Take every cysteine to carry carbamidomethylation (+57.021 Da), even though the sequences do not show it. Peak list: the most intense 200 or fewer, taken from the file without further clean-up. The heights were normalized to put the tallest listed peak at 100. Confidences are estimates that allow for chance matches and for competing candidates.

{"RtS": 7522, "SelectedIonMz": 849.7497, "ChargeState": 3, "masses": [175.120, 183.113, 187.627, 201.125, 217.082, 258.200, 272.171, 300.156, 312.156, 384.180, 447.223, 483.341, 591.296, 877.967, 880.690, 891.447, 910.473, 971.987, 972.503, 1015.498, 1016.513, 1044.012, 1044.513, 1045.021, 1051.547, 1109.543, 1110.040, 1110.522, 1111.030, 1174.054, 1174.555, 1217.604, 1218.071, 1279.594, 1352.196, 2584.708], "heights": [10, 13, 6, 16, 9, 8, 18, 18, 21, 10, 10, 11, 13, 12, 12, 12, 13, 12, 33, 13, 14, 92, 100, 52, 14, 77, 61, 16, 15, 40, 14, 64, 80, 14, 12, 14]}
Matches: {"ISEMGSYQELLDRDGAFAEFLR": 0.90}
Mods: none | Formula: C112H171N29O37S | Theoretical neutral mass: 2546.2111 Da | Error: +6.3 ppm | Bonds covered: 8 of 21 | Order not fixed by the main ion series: I1-S2, Y7-D12, R13-D14, G15-L21
Annotation:
- 175.120: y1
- 183.113: b2-H2O
- 201.125: b2
- 217.082: internal-SE
- 312.156: b3-H2O
- 447.223: y8-NH3++
- 591.296: y10++
- 910.473: y8
- 971.987: y16++
- 1015.498: y17++
- 1044.012: y18++
- 1044.513: y18++ iso1
- 1045.021: y18++ iso2
- 1109.543: y19++
- 1110.040: y19++ iso1
- 1174.054: y20++
- 1174.555: y20++ iso1
- 1279.594: y11-NH3

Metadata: Organism(s): Mus musculus. The sample: strain: RENCA; tumor type: renal cancer; extract: membrane-enriched fraction. Protease for the digest: trypsin. Peptides were fragmented with HCD and the spectra were recorded on Q Exactive.